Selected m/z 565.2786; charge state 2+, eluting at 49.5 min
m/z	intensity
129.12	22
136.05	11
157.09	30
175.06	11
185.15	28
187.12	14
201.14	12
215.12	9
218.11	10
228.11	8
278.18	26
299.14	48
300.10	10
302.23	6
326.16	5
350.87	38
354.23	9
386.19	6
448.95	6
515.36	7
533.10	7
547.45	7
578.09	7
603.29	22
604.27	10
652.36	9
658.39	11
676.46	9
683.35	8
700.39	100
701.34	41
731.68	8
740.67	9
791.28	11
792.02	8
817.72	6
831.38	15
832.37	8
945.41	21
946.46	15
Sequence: ALNMPPLDCR (confidence 0.99)
Monoisotopic mass: 1128.5420 Da; Protein's organism: Mus musculus; Residues whose order the peaks leave open: A1-L2, P6-D8
Labelled peaks: 700.39 (y6) | 299.14 (b3) | 701.34 (y6+i) | 350.87 (y6^2) | 157.09 (a2 or y1-18) | 185.15 (b2) | 278.18 (y2) | 603.29 (y5) | 945.41 (y8) | 831.38 (y7) | 946.46 (y8+i) | 175.06 (y1) | 604.27 (y5+i) | 832.37 (y7+i) | 683.35 (y6-17) | 302.23 (y5^2)

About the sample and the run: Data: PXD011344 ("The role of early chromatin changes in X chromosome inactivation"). Organism: Mus musculus. Conditions of this sample: strain: TX1072 female embryonic stem cell line or derived clone; material: embryonic stem cell nuclear extract; extract: anti-FLAG immunoprecipitation, on-bead digest. The digestion used trypsin. Peptides were fragmented with HCD and the spectra were recorded on Orbitrap Fusion. Fragment tolerance: 0.5 m/z.